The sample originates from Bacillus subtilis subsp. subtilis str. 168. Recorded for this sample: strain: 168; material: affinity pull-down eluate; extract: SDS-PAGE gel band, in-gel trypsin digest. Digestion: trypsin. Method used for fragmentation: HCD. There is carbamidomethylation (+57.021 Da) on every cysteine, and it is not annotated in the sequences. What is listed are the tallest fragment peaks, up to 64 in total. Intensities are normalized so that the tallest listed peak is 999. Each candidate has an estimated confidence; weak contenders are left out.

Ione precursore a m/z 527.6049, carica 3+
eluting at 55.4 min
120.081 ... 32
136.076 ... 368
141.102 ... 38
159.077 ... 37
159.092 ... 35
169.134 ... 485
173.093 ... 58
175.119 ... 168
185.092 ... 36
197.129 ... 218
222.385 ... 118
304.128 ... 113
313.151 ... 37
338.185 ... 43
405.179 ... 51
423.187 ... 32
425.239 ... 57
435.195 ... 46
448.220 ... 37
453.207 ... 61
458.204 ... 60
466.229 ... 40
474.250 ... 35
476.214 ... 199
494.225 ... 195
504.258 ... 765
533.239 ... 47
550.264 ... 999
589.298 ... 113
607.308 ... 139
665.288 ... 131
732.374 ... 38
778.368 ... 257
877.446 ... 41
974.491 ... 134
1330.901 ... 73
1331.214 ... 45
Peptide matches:
  TGYTAIPVLDPS(fo)YR, 0.90
Formula: C72H109N17O23 | Calculated mass: 1579.7882 Da | Mass error: +2.9 ppm | Bonds covered: 11 of 13 | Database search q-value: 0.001 | Neutral mass: 1579.793 Da
Peak annotations:
  550.264 y4
  169.134 int. PV-CO
  136.076 immonium Y
  778.368 y6
  197.129 int. PV
  476.214 b5-H2O
  494.225 b5
  175.119 y1
  607.308 b6
  974.491 y8
  665.288 y5
  304.128 b3-H2O
  589.298 b6-H2O
  453.207 y3
  173.093 int. TA
  425.239 int. PVLD
  405.179 b4-H2O
  533.239 y4-NH3
  435.195 y3-H2O
  338.185 y2
  877.446 y7
  466.229 a5
  159.077 b2
  423.187 b4